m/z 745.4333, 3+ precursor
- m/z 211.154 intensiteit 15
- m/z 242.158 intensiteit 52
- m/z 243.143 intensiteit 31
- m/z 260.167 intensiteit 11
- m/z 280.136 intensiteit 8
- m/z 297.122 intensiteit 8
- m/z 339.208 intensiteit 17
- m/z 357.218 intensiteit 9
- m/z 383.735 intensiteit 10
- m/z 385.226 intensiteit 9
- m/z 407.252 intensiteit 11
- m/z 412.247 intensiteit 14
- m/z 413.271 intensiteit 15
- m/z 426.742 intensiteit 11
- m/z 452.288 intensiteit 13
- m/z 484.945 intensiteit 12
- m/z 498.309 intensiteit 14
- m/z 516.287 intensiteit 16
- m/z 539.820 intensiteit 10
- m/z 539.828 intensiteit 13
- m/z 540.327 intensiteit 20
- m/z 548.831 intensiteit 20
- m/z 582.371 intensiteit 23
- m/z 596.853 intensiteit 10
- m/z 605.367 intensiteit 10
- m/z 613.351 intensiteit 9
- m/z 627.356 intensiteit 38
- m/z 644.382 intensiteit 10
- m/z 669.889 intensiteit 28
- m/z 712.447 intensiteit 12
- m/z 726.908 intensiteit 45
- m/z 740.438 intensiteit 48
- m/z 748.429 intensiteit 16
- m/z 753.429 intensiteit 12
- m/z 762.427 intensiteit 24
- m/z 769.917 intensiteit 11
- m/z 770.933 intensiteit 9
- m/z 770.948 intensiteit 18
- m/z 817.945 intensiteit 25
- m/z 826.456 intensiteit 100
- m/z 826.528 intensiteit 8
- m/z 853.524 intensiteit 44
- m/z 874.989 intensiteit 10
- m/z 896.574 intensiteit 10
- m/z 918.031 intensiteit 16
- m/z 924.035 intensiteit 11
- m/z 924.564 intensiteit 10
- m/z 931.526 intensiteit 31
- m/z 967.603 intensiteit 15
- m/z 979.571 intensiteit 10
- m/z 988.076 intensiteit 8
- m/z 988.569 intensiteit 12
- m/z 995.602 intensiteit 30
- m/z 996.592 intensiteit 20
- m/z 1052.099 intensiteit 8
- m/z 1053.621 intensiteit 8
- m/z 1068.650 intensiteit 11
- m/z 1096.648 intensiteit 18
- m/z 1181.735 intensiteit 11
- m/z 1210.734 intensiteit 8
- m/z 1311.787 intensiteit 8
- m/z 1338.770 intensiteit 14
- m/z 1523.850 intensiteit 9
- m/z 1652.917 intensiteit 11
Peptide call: DLRNKIIAATIENAQPILQI
Chance of being right: 99%
Mods: none; Molecular formula: C99H172N28O30; Calculated monoisotopic mass: 2233.2794 Da; Error: -0.6 ppm; Explained intensity: 60%; Backbone bonds with an ion: 16 of 19; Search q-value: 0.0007; Precursor neutral mass: 2233.278 Da
Assigned peaks: internal NK at 243.14 | a3 at 357.22 | b3 at 385.23 | internal QPIL at 452.29 | b9^2+ at 498.31 | b10-H2O^2+ at 539.82 | b10^2+ at 548.83 | b11-NH3^2+ at 596.85 | b11^2+ at 605.37 | b5 at 627.36 | b12^2+ at 669.89 | a6 at 712.45 | b13^2+ at 726.91 | b6 at 740.44 | b14-H2O^2+ at 753.43 | b14^2+ at 762.43 | b15-NH3^2+ at 817.95 | b15^2+ at 826.46 | b7 at 853.52 | b16^2+ at 874.99 | b8 at 924.56 | b17^2+ at 931.53 | a9 at 967.60 | b18-NH3^2+ at 979.57 | b18^2+ at 988.08 | b9 at 995.60 | b19^2+ at 1052.10 | a10 at 1068.65 | b10 at 1096.65 | b12 at 1338.77 | b14 at 1523.85

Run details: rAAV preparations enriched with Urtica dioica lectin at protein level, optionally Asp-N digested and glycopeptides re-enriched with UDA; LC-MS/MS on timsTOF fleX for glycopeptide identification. Sample details: organism: adeno-associated virus (recombinant vector); strain: AAV serotype 5; material: purified recombinant AAV vector preparation. The protease here was Asp-N. Which instrument? timsTOF fleX MALDI-2.